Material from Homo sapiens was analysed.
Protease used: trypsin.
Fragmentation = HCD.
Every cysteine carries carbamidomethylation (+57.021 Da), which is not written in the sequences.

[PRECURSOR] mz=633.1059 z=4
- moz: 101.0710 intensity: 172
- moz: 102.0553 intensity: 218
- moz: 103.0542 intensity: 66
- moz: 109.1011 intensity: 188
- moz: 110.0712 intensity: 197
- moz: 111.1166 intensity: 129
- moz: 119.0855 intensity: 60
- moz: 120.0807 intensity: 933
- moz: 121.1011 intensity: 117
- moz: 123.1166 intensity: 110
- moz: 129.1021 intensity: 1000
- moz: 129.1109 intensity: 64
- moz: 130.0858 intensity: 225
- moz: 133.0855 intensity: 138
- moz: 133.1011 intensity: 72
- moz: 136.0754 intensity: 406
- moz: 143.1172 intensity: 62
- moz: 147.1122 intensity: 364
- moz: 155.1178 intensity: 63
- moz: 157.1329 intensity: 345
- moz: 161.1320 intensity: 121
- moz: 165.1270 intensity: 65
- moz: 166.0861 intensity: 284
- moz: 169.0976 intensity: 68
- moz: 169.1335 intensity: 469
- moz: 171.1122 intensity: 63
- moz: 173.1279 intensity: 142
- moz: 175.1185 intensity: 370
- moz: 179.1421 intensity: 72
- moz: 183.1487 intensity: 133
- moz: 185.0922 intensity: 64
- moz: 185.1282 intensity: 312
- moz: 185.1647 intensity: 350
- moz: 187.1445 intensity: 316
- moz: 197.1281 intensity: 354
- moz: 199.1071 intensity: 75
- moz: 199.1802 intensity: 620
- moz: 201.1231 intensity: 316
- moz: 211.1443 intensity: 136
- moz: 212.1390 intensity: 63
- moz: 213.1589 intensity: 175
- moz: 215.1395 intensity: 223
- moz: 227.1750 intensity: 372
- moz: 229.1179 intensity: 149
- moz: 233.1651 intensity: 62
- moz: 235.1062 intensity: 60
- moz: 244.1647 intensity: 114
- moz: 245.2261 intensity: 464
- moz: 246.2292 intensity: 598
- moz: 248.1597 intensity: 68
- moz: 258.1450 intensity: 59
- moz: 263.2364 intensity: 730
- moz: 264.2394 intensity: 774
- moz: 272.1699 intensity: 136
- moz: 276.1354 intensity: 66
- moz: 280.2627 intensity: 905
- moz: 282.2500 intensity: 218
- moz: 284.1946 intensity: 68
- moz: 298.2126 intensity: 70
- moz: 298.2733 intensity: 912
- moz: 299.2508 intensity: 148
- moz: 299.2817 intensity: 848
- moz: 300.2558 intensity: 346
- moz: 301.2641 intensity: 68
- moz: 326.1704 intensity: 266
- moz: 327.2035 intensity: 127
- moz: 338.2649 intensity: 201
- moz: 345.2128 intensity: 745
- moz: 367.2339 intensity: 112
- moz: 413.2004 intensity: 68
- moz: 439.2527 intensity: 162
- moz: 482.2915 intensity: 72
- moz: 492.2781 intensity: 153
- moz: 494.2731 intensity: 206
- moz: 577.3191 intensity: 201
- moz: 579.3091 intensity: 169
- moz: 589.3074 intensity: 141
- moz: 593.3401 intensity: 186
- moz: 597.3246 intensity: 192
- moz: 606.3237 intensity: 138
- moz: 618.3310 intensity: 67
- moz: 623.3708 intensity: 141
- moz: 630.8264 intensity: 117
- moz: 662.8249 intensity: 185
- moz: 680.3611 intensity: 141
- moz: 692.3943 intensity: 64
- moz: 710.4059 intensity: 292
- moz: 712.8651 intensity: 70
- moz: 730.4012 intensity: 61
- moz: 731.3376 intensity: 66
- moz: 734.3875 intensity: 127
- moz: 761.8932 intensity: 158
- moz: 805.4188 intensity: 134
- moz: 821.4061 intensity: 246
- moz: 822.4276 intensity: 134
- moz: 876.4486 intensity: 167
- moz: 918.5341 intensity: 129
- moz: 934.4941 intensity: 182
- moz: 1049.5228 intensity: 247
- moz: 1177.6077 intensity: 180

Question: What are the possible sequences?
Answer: ILASPVELALVVM(ox)KDLSQNFPTK (confident, 99%)

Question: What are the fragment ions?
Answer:
  147.1122 y1
  248.1597 y2
  345.2128 y3
  492.2781 y4
  606.3237 y5
  734.3875 y6
  821.4061 y7
  934.4941 y8
  1049.5228 y9
  1177.6077 y10
  589.3074 y10^2
  662.8249 y11^2
  761.8932 y13^2
  227.1750 b2
  298.2126 b3
  482.2915 b5
  710.4059 b7
  129.1021 y1-H2O
  130.0858 y1-NH3
  327.2035 y3-H2O
  630.8264 y11-CH4SO^2
  367.2339 b4-H2O
  692.3943 b7-H2O
  199.1802 a2
  284.1946 int ALV
  326.1704 int PVE
  413.2004 int SPVE
  439.2527 int PVEL
  623.3708 int PVELAL
  101.0710 Imm-Q
  102.0553 Imm-E
  120.0807 Imm-F

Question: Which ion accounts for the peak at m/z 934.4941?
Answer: Peak at m/z 934.4941, assigned y8: the last 8 residues (LSQNFPTK), charge 1+.

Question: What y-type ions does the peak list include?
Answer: y1, y2, y3, y4, y5, y6, y7, y8, y9, y10, y11 and y13.

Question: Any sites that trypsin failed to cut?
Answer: Yes; the enzyme missed 1, after K14.